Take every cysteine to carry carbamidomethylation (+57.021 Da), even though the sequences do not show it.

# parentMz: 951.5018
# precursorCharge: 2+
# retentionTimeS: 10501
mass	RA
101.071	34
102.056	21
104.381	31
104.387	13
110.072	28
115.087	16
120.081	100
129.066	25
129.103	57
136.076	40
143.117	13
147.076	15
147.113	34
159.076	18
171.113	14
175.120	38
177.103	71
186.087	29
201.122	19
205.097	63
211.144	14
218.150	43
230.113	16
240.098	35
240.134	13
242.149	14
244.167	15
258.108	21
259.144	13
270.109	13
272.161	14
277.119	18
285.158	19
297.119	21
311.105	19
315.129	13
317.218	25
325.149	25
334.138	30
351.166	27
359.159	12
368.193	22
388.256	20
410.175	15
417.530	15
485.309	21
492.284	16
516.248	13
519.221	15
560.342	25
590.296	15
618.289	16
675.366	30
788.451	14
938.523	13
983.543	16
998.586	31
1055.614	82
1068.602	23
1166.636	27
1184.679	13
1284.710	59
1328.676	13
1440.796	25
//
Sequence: GFEQGVTQGPLIDTAAVAK 99%
Backbone bonds with an ion: 14 of 18; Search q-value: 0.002; Species: Bordetella bronchiseptica; Measured neutral mass: 1900.989 Da; Cleavage: one end was not made by the enzyme; Stretches of unproven order: G1-F2, T7-Q8, P10-L11, T14-A15
Marked peaks: Q immonium = 101.071, E immonium = 102.056, F immonium = 120.081, y1-18 = 129.103, internal-AV-28 = 143.117, y1 = 147.113, internal-AV = 171.113, a2 = 177.103, internal-QG = 186.087, y2-17 = 201.122, b2 = 205.097, internal-PL = 211.144, y2 = 218.150, internal-TQ = 230.113, internal-EQ-18 = 240.098, internal-AAV = 242.149, internal-EQ = 258.108, internal-FE = 277.119, internal-QGV = 285.158, internal-EQG-18 = 297.119, internal-EQG = 315.129, y3 = 317.218, b3 = 334.138, internal-DTAA = 359.159, y4 = 388.256, b5 = 519.221, y6 = 560.342, a6 = 590.296, b6 = 618.289, y7 = 675.366, y8 = 788.451, y10 = 998.586, y11 = 1055.614, y12-17 = 1166.636, y13 = 1284.710, y15 = 1440.796

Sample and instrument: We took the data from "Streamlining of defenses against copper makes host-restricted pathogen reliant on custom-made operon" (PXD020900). The sample was taken from Bordetella bronchiseptica. Recorded for this sample: material: cells; medium: Stainer-Scholte medium. The sample was digested using trypsin. Source instrument: Q Exactive.